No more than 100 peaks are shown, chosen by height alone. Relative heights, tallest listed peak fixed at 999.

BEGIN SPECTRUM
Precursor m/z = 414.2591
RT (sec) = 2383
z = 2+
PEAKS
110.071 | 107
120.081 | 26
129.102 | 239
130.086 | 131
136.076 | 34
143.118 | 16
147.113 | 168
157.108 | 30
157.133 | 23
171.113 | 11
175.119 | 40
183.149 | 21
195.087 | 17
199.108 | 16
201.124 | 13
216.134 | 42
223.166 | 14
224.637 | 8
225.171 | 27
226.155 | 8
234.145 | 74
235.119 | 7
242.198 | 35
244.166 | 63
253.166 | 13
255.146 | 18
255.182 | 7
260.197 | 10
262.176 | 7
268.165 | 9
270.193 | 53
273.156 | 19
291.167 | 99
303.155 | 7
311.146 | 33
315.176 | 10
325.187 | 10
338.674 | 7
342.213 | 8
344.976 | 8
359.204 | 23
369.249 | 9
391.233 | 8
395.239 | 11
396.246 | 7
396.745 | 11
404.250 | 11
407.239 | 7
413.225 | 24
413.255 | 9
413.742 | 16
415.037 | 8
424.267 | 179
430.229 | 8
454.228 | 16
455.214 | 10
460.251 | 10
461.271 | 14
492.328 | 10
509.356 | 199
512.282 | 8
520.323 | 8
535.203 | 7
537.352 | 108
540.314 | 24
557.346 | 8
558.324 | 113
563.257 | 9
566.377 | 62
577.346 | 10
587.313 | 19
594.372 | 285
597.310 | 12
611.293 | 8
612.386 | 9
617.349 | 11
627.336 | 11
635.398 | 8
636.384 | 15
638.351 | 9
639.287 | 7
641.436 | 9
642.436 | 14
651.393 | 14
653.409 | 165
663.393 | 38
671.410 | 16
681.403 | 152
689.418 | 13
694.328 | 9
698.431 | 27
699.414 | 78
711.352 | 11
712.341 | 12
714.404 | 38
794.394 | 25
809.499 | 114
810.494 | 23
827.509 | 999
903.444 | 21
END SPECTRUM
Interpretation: RIPGIGSK [very high]
Molecular formula: C36H66N12O10
Mass error: +1.4 ppm
Bond coverage: 7 of 7
Measured neutral mass: 826.504 Da
Residues the ladder does not order: none
Annotated peaks: [(129.102, "y1-H2O"), (130.086, "y1-NH3"), (143.118, "int(GI-CO)"), (147.113, "y1"), (171.113, "int(GI)"), (216.134, "y2-H2O"), (234.145, "y2"), (242.198, "a2"), (253.166, "b2-NH3"), (268.165, "int(IPG)"), (270.193, "b2"), (273.156, "y3-H2O"), (291.167, "y3"), (325.187, "int(PGIG)"), (404.250, "y4"), (407.239, "b4-NH3"), (424.267, "b4"), (461.271, "y5"), (509.356, "a5"), (520.323, "b5-NH3"), (537.352, "b5"), (540.314, "y6-H2O"), (558.324, "y6"), (566.377, "a6"), (577.346, "b6-NH3"), (594.372, "b6"), (653.409, "a7"), (663.393, "b7-H2O"), (671.410, "y7"), (681.403, "b7"), (827.509, "precursor")]

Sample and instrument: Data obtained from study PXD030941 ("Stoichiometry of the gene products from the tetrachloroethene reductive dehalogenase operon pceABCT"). The proteins underwent trypsin digestion. Mass spectrometer used: Orbitrap Exploris 480.